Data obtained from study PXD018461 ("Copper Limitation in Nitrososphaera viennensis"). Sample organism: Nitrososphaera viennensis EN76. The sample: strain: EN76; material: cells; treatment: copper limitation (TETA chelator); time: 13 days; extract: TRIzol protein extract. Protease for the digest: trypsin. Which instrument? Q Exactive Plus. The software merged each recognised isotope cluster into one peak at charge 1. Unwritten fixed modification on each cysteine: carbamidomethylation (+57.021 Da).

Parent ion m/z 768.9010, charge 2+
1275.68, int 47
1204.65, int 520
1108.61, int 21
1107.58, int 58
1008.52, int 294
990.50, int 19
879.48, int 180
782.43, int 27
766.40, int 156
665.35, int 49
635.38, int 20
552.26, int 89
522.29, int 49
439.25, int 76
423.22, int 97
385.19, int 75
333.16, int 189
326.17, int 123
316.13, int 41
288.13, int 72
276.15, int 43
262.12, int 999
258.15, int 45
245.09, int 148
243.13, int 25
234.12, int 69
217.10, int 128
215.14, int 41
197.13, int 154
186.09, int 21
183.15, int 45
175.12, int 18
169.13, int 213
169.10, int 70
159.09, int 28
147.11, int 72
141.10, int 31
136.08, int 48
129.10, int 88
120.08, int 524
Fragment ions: y1+ (147.11) | y2+ (276.15) | y3+ (423.22) | y4+ (552.26) | y5+ (665.35) | y6+ (766.40) | y7+ (879.48) | y8+ (1008.52) | y9+ (1107.58) | y10+ (1204.65) | y11+ (1275.68) | b2+ (262.12) | b3+ (333.16) | y1-H2O+ (129.10) | y2-H2O+ (258.15) | b2-NH3+ (245.09) | b3-NH3+ (316.13) | a2+ (234.12) | int AP-CO (141.10) | int AP (169.10) | int PV-CO (169.13) | int NA (186.09) | int PV (197.13) | int LT (215.14) | int EL (243.13) | int PVE (326.17) | int PVEL (439.25) | imm. F (120.08)
Putative IDs:
1) FNAPVELTIEFEK (confidence 99%)
Modifications: none
Precursor mass error: +0.2 ppm
Intensity explained: 89%
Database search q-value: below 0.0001
Protein's organism: Nitrososphaera viennensis
Neutral mass: 1535.787 Da